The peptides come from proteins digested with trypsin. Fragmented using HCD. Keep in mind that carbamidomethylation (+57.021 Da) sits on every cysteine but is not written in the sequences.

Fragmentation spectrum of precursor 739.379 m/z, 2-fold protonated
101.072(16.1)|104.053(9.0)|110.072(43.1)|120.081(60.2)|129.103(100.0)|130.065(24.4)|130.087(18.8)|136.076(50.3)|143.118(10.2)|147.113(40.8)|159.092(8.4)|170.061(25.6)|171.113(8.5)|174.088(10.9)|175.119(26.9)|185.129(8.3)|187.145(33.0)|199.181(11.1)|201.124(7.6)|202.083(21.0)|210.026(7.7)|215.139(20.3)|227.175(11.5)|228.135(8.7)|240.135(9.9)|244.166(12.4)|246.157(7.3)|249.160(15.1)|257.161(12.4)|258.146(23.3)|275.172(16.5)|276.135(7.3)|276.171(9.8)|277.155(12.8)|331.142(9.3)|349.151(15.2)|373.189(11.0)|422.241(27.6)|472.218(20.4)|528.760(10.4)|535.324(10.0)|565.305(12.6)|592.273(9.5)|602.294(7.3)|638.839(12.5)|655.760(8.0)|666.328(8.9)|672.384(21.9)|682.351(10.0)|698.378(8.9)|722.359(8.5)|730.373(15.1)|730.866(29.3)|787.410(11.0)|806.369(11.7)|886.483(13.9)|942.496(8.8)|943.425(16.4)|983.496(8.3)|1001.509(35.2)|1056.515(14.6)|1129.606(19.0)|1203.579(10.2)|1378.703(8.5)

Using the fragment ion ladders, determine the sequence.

Taking the precursor at m/z 739.379 with its charge of 2+, we get a neutral mass of 1476.743 Da.

Starting from water plus a proton (19.018), the y series reads from the C-terminus:
y1 147.113: +128.095 = K
y2 275.172: +128.059 = Q
y3 422.241: +147.069 = F
y4 535.324: +113.083 = L/I
y5 672.384: +137.060 = H
y6 787.410: +115.026 = D
y7 886.483: +99.073 = V
y8 1001.509: +115.026 = D
y9 1129.606: +128.097 = K
MH+ exceeds the last y ion by 348.14, corresponding to an open gap

b series, N-terminal end first, starting from the mass of a proton (1.007):
b2 202.083: +201.076 = a gap that could be N + S
b3 349.151: +147.068 = F
b5 592.273: +243.122 = a gap that could be D + K, or R + S
b7 806.369: +214.096 = a gap that could be D + V
b8 943.425: +137.056 = H
b9 1056.515: +113.090 = L/I
b10 1203.579: +147.064 = F
The last b ion falls 256.16 short of MH+ minus water, which corresponds to a gap that could be K + Q

The steps fix [gap 201.076]FKDVDHLFQK, where a mass stands for residues that they leave open. Read L as L or I.

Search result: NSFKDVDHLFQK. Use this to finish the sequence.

NS accounts for the 201.076 gap (calc. 201.075).
Peptide mass: 1476.736 Da (calculated).

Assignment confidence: very high, 99%
Ion assignments: 147.113 [y1] | 275.172 [y2] | 422.241 [y3] | 535.324 [y4] | 672.384 [y5] | 787.410 [y6] | 886.483 [y7] | 1001.509 [y8] | 1129.606 [y9] | 565.305 [y9(2+)] | 638.839 [y10(2+)] | 682.351 [y11(2+)] | 202.083 [b2] | 349.151 [b3] | 592.273 [b5] | 806.369 [b7] | 943.425 [b8] | 472.218 [b8(2+)] | 1056.515 [b9] | 528.760 [b9(2+)] | 1203.579 [b10] | 602.294 [b10(2+)] | 666.328 [b11(2+)] | 129.103 [y1-H2O] | 130.087 [y1-NH3] | 257.161 [y2-H2O] | 258.146 [y2-NH3] | 983.496 [y8-H2O] | 331.142 [b3-H2O] | 174.088 [a2] | 730.373 [precursor-H2O(2+)] | 730.866 [precursor-NH3(2+)] | 276.135 [internal FQ] | 276.171 [internal FK] | 101.072 [imm(Q)] | 110.072 [imm(H)] | 120.081 [imm(F)]